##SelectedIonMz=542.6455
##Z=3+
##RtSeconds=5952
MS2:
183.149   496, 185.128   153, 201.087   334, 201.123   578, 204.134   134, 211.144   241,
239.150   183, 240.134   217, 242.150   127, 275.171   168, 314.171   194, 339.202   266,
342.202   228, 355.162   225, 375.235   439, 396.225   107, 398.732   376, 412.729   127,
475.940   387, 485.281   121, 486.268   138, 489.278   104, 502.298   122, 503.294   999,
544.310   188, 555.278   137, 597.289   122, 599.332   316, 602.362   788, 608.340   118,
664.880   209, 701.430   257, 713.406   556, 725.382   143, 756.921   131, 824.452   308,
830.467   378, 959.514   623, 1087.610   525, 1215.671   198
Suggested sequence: LSPLQKEEVVQSLR [very high]
Monoisotopic mass: 1624.9148 Da
Share of listed intensity explained: 75%
Cleavages seen: 11 of 13
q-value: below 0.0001
Protein match: Magnesium-transporting ATPase, P-type 1 (mgt, Q8KEQ5)
Organism: Chlorobaculum tepidum
Neutral mass: 1624.915 Da
Fragment matches: 183.15 -> int PL-CO, 201.12 -> b2+, 211.14 -> int PL, 242.15 -> int LQ, 339.20 -> int PLQ, 375.24 -> y3+, 398.73 -> b7++, 475.94 -> y12+++, 485.28 -> y4-H2O+, 486.27 -> y4-NH3+, 503.29 -> y4+, 544.31 -> y9++, 599.33 -> y10-H2O++, 602.36 -> y5+, 608.34 -> y10++, 664.88 -> y11++, 701.43 -> y6+, 713.41 -> y12++, 725.38 -> int PLQKEE, 756.92 -> y13++, 830.47 -> y7+, 959.51 -> y8+, 1087.61 -> y9+, 1215.67 -> y10+

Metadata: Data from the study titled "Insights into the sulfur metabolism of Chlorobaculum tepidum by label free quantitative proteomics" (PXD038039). The sample originates from Chlorobaculum tepidum TLS. Protease used: trypsin. Ions fragmented via HCD.